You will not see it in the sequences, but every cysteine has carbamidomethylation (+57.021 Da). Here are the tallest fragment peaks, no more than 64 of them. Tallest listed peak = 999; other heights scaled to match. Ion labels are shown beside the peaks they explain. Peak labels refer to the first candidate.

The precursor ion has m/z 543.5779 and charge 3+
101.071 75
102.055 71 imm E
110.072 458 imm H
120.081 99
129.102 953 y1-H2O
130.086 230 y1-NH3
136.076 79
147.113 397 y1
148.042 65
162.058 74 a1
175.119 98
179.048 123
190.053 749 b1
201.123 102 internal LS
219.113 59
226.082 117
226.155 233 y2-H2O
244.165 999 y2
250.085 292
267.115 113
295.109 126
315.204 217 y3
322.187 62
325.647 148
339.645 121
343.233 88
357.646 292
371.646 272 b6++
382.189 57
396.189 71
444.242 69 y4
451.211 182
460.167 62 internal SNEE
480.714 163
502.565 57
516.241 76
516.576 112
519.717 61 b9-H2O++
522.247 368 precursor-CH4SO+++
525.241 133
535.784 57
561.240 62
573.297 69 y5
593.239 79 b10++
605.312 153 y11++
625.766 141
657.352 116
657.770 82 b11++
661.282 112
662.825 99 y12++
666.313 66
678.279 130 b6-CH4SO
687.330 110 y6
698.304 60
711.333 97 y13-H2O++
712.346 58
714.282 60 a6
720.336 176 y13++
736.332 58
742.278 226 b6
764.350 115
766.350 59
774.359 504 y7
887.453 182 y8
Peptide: (ac)-M(ox)DDKGHLSNEEAPK (near certain)
Chemical formula: C66H105N19O27S
Error: -1.8 ppm
Explained intensity: 66%
Bond coverage: 11 of 13
Protein match: Death-inducer obliterator 1 (Dido1, Q8C9B9)
Position in protein: 1-14
Order not shown by the fragments: K4-H6

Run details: Sample source (organism): Mus musculus. Experimental condition: strain: E14 mouse embryonic stem cells; material: cell lysate; genotype: stable expression of human PADI4; extract: cyclic peptide pull-down. Peptides were produced with trypsin as the protease. Note that the data were acquired on Q Exactive with HCD fragmentation.